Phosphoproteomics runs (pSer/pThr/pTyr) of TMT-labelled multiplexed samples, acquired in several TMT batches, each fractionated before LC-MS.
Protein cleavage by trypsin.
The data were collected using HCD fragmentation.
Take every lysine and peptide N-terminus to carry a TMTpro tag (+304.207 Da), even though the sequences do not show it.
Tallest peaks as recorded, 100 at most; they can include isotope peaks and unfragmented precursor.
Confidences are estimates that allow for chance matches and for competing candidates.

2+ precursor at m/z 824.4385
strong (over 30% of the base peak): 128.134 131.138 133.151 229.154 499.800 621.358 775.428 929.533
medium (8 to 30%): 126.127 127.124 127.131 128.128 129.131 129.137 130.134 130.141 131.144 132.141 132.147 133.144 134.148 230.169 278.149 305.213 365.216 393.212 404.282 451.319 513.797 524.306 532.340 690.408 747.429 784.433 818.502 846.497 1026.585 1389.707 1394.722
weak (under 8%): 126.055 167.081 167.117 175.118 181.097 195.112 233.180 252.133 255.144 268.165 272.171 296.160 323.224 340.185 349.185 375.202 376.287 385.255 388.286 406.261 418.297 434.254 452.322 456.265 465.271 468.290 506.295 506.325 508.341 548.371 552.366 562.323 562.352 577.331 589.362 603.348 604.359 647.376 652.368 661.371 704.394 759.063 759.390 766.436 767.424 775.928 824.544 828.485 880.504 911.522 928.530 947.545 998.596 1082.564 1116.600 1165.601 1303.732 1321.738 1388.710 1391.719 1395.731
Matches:
1. VQGTGVT(ph)PPPTPL (99%)
PTMs: phosphorylation on T7
Formula: C65[13C]7H120N15[15N]2O24P
Error: +1.2 ppm
Matched intensity: 65%
Backbone bonds with an ion: 9 of 12
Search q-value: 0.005
Peptide ends: one end was not made by the enzyme
Stretches of unproven order: P9-T11, P12-L13
Fragment matches:
b(7)-H3PO4 929.533
y(2) 229.154
reporter 133.151
reporter 131.138
reporter 128.134
y(6) 621.358
reporter 127.124
reporter 132.141
reporter 134.148
y(5) 524.306
reporter 130.134
reporter 129.137
reporter 126.127
reporter 132.147
reporter 127.131
b(5) 747.429
reporter 130.141
b(6) 846.497
reporter 128.128
b(1) 404.282
reporter 133.144
b(2) 532.340
b(8)-H3PO4 1026.585
internal PPPT 393.212
intact tag 305.213
b(4) 690.408
internal PPT-H2O 278.149
reporter 131.144
reporter 129.131
a(6) 818.502
internal PPT 296.160
y(6)-H2O 603.348
a(1) 376.287
y(5)-H2O 506.295
b(11)-H3PO4 1321.738
internal PP 195.112
internal PP-CO 167.117
b(3) 589.362
b(6)-H2O 828.485
y(7)-H3PO4 704.394